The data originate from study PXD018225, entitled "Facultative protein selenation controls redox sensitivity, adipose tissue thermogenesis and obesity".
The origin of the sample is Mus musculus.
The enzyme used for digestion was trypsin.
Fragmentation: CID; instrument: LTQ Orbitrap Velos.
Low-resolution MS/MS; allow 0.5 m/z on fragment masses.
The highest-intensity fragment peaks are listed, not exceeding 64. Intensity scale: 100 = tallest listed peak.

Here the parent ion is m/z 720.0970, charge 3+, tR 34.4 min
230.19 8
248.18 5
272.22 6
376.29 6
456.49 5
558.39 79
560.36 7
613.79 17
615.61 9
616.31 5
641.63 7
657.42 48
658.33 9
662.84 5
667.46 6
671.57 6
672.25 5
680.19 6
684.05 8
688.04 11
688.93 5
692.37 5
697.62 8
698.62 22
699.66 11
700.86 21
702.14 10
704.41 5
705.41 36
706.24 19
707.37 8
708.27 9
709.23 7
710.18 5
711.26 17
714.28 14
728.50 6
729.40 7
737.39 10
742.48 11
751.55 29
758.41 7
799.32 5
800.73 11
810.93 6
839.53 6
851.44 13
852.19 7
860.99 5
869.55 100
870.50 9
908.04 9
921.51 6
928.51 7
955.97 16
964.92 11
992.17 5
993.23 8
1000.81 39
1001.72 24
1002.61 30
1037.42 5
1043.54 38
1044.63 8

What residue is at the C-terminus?
K (lysine).

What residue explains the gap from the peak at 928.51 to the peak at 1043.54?
Subtraction gives 115.03, which matches the residue mass of aspartate (D) (115.03).

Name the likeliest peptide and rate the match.
(+229.16)-NLTGLAEDK(+229.16)TPPSK(+229.16)
ID confidence: high

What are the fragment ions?
558.39 = b3; 657.42 = y4; 1043.54 = b8; 751.55 = b10²⁺; 700.86 = b9²⁺; 714.28 = parent-H2O³⁺; 851.44 = y12²⁺; 742.48 = b10-H2O²⁺; 658.33 = y4 13C; 615.61 = b4 or y7²⁺; 908.04 = y13²⁺; 1044.63 = b8 13C; 928.51 = b7; 758.41 = y5; 560.36 = y3; 728.50 = b5; 376.29 = y1

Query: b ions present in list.
b3, b5, b7, b8, b9 and b10.

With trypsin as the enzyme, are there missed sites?
Uncut after K9; total 1.